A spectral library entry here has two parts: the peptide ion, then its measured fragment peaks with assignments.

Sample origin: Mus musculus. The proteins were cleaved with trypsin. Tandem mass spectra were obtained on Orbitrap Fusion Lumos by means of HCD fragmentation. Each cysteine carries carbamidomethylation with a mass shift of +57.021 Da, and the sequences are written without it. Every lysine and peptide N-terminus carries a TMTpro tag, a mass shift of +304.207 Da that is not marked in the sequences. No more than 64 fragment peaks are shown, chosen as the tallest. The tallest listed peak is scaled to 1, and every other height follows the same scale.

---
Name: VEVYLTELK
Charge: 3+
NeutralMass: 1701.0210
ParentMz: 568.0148
mz_values: [1005.552, 991.575, 934.525, 908.539, 877.504, 876.502, 859.499, 849.521, 849.446, 795.457, 794.494, 774.471, 767.462, 764.420, 763.415, 746.408, 745.406, 736.364, 693.446, 690.355, 663.373, 662.368, 632.395, 607.320, 604.399, 564.404, 550.316, 548.375, 547.340, 534.970, 533.326, 532.299, 505.298, 493.278, 451.320, 418.298, 404.283, 402.223, 398.233, 388.287, 368.684, 360.192, 345.682, 336.119, 305.215, 274.690, 249.160, 231.098, 230.171, 227.103, 215.139, 213.087, 210.025, 203.103, 199.108, 197.129, 187.087, 184.073, 178.262, 159.092, 158.964, 136.076, 104.107, 102.055]
intensity_values: [0.05, 0.07, 0.08, 0.16, 0.37, 0.19, 0.07, 0.05, 0.10, 0.85, 0.18, 0.16, 0.05, 0.37, 0.24, 0.16, 0.08, 0.21, 0.17, 0.14, 0.19, 0.16, 1.00, 0.13, 0.06, 0.64, 0.09, 0.44, 0.05, 0.07, 0.37, 0.08, 0.05, 0.07, 0.95, 0.10, 0.14, 0.07, 0.05, 0.04, 0.06, 0.10, 0.12, 0.08, 0.10, 0.12, 0.05, 0.10, 0.11, 0.06, 0.05, 0.05, 0.06, 0.09, 0.11, 0.11, 0.08, 0.51, 0.40, 0.94, 0.05, 0.64, 0.15, 0.05]
annotation: [null, "b6-H2O", null, "b5", null, null, null, null, null, "b4", "y4", null, "a4", null, null, null, null, null, "y3", null, null, null, "b3", null, "a3", "y2", null, null, null, null, "b2", null, null, null, "y1", null, "b1", null, null, null, null, null, null, null, "whole tag", null, null, "internal TE", null, null, "internal LT", "internal TE-H2O", null, "internal TE-CO", null, "internal LT-H2O", null, null, null, null, null, "Y immonium", null, "E immonium"]
Estimated probability: 0.99

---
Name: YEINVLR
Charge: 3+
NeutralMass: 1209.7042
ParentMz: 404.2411
mz_values: [725.430, 710.406, 614.399, 597.369, 597.321, 580.296, 569.326, 512.283, 501.315, 484.288, 467.261, 451.320, 440.283, 439.280, 421.994, 397.256, 387.270, 376.288, 370.244, 339.167, 327.203, 305.215, 304.231, 304.212, 299.062, 291.186, 288.203, 285.167, 282.181, 276.161, 271.177, 262.656, 253.651, 248.194, 234.134, 232.177, 230.170, 228.135, 225.124, 225.043, 223.064, 220.645, 220.144, 215.139, 214.119, 213.160, 211.108, 197.128, 186.124, 185.165, 183.113, 178.263, 175.119, 173.150, 171.138, 169.097, 158.093, 156.113, 141.102, 136.076, 120.081, 116.071, 115.087, 102.055]
intensity_values: [0.06, 0.02, 0.24, 0.02, 0.54, 0.04, 0.13, 0.07, 0.58, 0.15, 0.02, 0.02, 0.77, 0.02, 0.02, 0.02, 0.16, 1.00, 0.03, 0.03, 0.05, 0.73, 0.08, 0.06, 0.12, 0.02, 0.15, 0.08, 0.03, 0.04, 0.14, 0.02, 0.07, 0.04, 0.03, 0.02, 0.07, 0.10, 0.02, 0.02, 0.07, 0.52, 0.02, 0.03, 0.08, 0.02, 0.02, 0.06, 0.14, 0.03, 0.02, 0.04, 0.38, 0.02, 0.18, 0.02, 0.06, 0.05, 0.02, 0.02, 0.05, 0.02, 0.02, 0.18]
annotation: ["y6-H2O", "b3", "y5", "y5-NH3", "b2", null, "a2", null, "y4", "y4-NH3", null, null, "a1", null, null, null, "y3", null, "y3-NH3", null, "internal INV", "whole tag", null, null, null, null, "y2", null, null, null, "y2-NH3", null, null, null, null, null, null, "internal IN", null, null, null, null, null, null, "internal NV", "internal VL", null, null, "internal NV-CO", "internal VL-CO", null, null, "y1", null, null, null, "y1-NH3", null, null, "Y immonium", null, null, null, "E immonium"]
Estimated probability: 0.99

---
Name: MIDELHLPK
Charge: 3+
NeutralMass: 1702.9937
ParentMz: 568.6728
mz_values: [1043.553, 1015.560, 999.504, 906.494, 905.494, 888.496, 878.500, 798.518, 793.410, 792.408, 774.443, 773.946, 765.416, 664.367, 661.458, 578.822, 564.826, 549.338, 548.374, 547.371, 522.280, 513.275, 508.283, 500.286, 451.321, 436.256, 408.261, 399.762, 394.255, 392.251, 391.248, 388.288, 380.193, 364.235, 348.257, 319.210, 305.215, 279.146, 274.690, 251.151, 245.077, 230.171, 223.156, 178.257, 178.054, 166.061, 110.071, 102.055, 100.720]
intensity_values: [0.04, 0.01, 0.01, 0.76, 0.03, 0.01, 0.09, 0.02, 0.54, 0.02, 0.02, 0.01, 0.04, 0.18, 0.11, 0.02, 0.01, 0.05, 1.00, 0.05, 0.18, 0.01, 0.07, 0.02, 0.15, 0.07, 0.02, 0.01, 0.01, 0.03, 0.01, 0.05, 0.02, 0.01, 0.02, 0.01, 0.05, 0.01, 0.05, 0.09, 0.02, 0.05, 0.07, 0.02, 0.02, 0.01, 0.68, 0.02, 0.02]
annotation: ["b6", "a6", null, "b5", null, null, "a5", "y4", "b4", null, null, null, "a4", "b3", "y3", "b7++", null, "b2", "y2", null, "b6++", "b6-H2O++", null, null, "y1", "b1", "a1", "y4++", null, null, "y4-NH3++", null, "internal ELH", "internal LHL", null, null, "whole tag", null, "y2++", "internal LH", "internal DE", null, "internal LH-CO", null, null, null, "H immonium", "E immonium", null]
Estimated probability: 0.99